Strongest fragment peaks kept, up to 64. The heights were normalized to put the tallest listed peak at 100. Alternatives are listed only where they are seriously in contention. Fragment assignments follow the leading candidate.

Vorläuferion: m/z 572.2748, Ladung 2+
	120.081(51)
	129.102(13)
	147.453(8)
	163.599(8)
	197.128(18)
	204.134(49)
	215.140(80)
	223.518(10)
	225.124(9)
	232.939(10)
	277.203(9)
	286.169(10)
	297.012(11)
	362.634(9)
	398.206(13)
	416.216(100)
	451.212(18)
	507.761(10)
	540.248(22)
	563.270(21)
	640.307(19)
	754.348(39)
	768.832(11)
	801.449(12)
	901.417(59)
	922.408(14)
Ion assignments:
y2	204.134
y4	416.216
y6	640.307
y7	754.348
y8	901.417
y8^2	451.212
y1-18	129.102
y4-18	398.206
b2-18	225.124
b8-18	922.408
a2	215.140
precursor-18^2	563.270
Imm-F	120.081
Best candidate: ELFNSHPDGK - very strong, 99%
Elemental formula: C50H74N14O17
Calculated monoisotopic mass: 1142.5356 Da
Precursor mass error: -0.5 ppm
Matched intensity: 77%
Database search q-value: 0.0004
Stretches of unproven order: E1-L2, S5-H6, P7-D8, G9-K10

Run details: The study's record names Spodoptera frugiperda and Trichoplusia ni. Sample details: strain: High Five; material: cells; extract: tryptic peptides, high pH reversed-phase prefractionated; method: MaxQuant Andromeda peak list, HCD FTMS. The proteins had been digested by trypsin. Fragments with a clear isotope pattern were recalculated as singly charged ions.